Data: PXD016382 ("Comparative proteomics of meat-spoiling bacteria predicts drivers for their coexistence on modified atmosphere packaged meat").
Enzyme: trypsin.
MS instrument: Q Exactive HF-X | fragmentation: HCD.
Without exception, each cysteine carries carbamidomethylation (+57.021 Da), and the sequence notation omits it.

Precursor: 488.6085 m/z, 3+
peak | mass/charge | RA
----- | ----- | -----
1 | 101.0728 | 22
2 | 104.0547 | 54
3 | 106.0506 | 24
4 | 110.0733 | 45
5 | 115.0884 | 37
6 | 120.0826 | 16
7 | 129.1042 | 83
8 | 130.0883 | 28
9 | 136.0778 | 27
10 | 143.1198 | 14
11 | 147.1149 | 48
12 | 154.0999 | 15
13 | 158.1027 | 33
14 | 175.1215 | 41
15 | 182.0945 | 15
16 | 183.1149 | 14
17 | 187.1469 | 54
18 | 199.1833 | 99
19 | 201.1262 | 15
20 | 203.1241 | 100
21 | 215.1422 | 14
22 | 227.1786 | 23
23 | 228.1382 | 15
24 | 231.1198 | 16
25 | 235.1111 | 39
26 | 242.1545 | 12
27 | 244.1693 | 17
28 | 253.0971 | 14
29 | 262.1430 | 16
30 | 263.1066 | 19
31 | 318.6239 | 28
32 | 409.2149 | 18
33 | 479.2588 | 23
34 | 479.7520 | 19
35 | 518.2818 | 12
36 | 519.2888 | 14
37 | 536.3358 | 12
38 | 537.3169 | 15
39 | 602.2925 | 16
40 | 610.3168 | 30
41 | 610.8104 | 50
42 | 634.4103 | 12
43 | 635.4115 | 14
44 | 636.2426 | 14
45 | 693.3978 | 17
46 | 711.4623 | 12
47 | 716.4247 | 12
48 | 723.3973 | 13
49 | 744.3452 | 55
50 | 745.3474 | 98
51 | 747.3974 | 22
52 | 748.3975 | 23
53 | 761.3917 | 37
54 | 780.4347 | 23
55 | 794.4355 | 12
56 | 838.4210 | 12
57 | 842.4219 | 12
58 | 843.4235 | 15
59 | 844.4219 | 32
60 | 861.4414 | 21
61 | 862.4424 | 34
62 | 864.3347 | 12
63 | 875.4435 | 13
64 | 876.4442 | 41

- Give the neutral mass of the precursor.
  The neutral mass is 1462.804 Da, from (m/z − 1.00728) × 3.

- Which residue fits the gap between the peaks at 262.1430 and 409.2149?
  The residue mass of phenylalanine (F) is 147.0684, which matches the gap of 147.0719.

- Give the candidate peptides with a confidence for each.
  IIQNNTSGVKFDK (prob. 99%)

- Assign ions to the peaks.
  101.0728 immonium Q, 120.0826 immonium F, 129.1042 y1-H2O, 130.0883 y1-NH3, 147.1149 y1, 199.1833 a2, 227.1786 b2, 262.1430 y2, 409.2149 y3, 610.3168 y11-H2O 2+, 610.8104 y11-NH3 2+, 693.3978 y6, 780.4347 y7

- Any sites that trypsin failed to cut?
  Missed after K10; count 1.

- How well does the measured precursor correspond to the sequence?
  The calculated m/z is 488.5999, so the error is +17.5 ppm.

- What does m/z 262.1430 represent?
  The signal at m/z 262.1430 corresponds to y2, namely the last 2 residues (DK), charge 1+.